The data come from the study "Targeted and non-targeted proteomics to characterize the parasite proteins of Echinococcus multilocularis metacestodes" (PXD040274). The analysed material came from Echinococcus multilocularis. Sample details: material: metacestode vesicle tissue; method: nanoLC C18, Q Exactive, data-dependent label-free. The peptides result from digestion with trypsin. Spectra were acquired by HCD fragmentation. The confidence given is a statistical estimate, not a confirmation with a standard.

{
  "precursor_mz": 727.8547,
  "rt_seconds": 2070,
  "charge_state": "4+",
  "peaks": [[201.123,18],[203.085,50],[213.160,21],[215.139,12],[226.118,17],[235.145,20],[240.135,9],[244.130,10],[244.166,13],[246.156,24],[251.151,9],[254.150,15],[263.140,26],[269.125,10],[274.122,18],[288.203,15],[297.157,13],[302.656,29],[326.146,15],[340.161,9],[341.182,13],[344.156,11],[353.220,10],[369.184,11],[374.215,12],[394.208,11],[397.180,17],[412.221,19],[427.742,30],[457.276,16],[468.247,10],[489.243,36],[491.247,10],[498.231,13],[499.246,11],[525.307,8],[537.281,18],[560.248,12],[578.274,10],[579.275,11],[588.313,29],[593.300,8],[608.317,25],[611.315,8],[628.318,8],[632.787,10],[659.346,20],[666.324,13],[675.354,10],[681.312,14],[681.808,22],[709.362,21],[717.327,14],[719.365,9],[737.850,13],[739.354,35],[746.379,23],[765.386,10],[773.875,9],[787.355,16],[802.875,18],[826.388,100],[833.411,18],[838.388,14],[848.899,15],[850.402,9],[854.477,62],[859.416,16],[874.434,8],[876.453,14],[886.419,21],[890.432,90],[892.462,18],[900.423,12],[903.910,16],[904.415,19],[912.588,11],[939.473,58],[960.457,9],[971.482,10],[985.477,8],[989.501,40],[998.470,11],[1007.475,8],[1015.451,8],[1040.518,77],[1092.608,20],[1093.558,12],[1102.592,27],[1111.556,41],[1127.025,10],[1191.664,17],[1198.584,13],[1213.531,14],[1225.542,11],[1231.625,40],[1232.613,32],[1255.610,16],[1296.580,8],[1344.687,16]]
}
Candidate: MAATAPLHEDNEFHIELVGSSAVNEAR [99%]
Chemical formula: C124H194N36O43S
Protein: Ubiquitin-like modifier-activating enzyme 5 (EmuJ_000471100, A0A068XZ45)
Position in protein: 337-363
Organism: Echinococcus multilocularis
Residues the ladder does not order: M1-A2, T4-L7, H8-I15, N24-E25, A26-R27
Identified fragments:
y2 246.156
y4 489.243
y5 588.313
y6 659.346
y7 746.379
y8 833.411
y9 890.432
y10 989.501
y11 1102.592
y12 1231.625
y20^2 1127.025
b2 203.085
b3 274.122
b16^2 903.910
b17^2 960.457
y10-H2O 971.482
int(AAT-H2O) 226.118
int(AAT) 244.130
int(ATAP) 341.182
b16^2 13C 904.415